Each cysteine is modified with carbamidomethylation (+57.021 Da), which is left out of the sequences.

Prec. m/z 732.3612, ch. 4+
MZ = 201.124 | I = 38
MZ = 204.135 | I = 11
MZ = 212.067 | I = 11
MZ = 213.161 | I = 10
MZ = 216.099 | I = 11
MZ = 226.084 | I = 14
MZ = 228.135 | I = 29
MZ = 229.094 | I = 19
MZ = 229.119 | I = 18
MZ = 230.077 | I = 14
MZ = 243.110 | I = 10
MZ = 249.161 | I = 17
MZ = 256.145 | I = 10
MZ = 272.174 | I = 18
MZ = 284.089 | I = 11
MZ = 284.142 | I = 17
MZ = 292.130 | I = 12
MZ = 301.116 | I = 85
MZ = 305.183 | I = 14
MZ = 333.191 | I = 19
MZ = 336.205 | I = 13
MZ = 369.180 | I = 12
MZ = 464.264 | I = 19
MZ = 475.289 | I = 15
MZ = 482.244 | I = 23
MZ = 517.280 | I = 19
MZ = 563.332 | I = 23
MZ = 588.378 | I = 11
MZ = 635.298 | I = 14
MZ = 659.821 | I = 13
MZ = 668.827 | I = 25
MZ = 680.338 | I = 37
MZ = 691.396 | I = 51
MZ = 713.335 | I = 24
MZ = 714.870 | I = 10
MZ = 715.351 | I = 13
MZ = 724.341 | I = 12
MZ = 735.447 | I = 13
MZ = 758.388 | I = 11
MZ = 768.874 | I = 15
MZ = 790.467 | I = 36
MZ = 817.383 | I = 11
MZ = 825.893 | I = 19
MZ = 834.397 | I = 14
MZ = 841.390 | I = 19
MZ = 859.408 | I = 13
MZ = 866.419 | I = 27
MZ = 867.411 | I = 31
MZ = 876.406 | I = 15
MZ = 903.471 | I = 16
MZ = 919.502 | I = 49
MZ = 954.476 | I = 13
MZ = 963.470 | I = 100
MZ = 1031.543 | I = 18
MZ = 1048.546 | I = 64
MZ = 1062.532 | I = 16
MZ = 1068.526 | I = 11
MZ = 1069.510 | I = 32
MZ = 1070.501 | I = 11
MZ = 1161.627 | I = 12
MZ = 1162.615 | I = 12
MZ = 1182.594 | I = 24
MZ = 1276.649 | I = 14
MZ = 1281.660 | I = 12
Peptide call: EVGRPNHLQSW(+31.99)EANTIVPWYAEAAR
Est. probability: 0.65
Also possible: EVGRPNHIQSW(+31.99)EANTIVPWYAEAAR 0.25; something unlisted 0.10
Marked peaks for the first candidate: a2 201.124; b2 229.119; y8++ 482.244; y5 517.280; b11-H2O++ 659.821; b11++ 668.827; y6 680.338; b12-H2O++ 724.341; b13++ 768.874; b14-NH3++ 817.383; b14++ 825.893; y7 866.419; b15-H2O++ 867.411; b15++ 876.406; b8 903.471; y8 963.470; b9 1031.543; y9 1062.532; y11 1276.649

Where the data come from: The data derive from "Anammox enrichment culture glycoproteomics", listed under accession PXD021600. The study's record names Candidatus Kuenenia stuttgartensis and Candidatus Brocadia sapporoensis. Sample conditions: material: enrichment culture biomass. Cleaved with trypsin. Instrument = Q Exactive; fragmentation = HCD.